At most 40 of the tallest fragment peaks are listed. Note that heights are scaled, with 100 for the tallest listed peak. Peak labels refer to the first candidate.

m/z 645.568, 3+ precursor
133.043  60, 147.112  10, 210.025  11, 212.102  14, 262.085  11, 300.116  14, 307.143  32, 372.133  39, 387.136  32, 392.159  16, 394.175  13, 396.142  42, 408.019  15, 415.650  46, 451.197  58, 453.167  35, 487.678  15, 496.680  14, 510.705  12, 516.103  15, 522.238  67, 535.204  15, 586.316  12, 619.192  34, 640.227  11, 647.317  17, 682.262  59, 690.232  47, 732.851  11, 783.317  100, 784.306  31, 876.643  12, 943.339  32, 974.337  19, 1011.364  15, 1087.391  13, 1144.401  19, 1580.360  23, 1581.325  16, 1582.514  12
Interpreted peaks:
- y1+ +K, 147.112
- y2+ +C[Carbamidomethyl], 307.143
- y3+ +S, 394.175
- y4+ +G, 451.197
- y5+ +A, 522.238
- y6+ +C[Carbamidomethyl], 682.262
- y7+ +T, 783.317
- y7++, 392.159
- y8+ +C[Carbamidomethyl], 943.339
- y10+ +GS, 1087.391
- y11+ +G, 1144.401
- b2+ +PN, 212.102
- b3+ +C[Carbamidomethyl], 372.133
- b5+ +SC[Carbamidomethyl], 619.192
- b6+ +A, 690.232
- y10-H2O++, 535.204
- b10-H2O+, 974.337
- internal C[Carbamidomethyl]T, 262.085
- immonium C(cam), 133.043
Peptide matches:
1) PNC[Carbamidomethyl]SC[Carbamidomethyl]ATGGSC[Carbamidomethyl]TC[Carbamidomethyl]AGSC[Carbamidomethyl]K (confidence 99%)
Calculated mass: 1933.6845 Da
Intensity explained: 61%
Bonds covered: 14 of 17
Source protein: Metallothionein-1E (MT1E, P04732)

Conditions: Derived from Homo sapiens. FFPE prostatectomy tissue protein extracts, spiked with a super-SILAC standard, FASP digestion, strong anion exchange (SAX) fractionation into six fractions, LC-MS/MS on a Q Exactive. Experimental condition: material: FFPE prostate tissue; method: super-SILAC spike-in, SAX fractionation, Q Exactive. MS/MS fragmentation: HCD.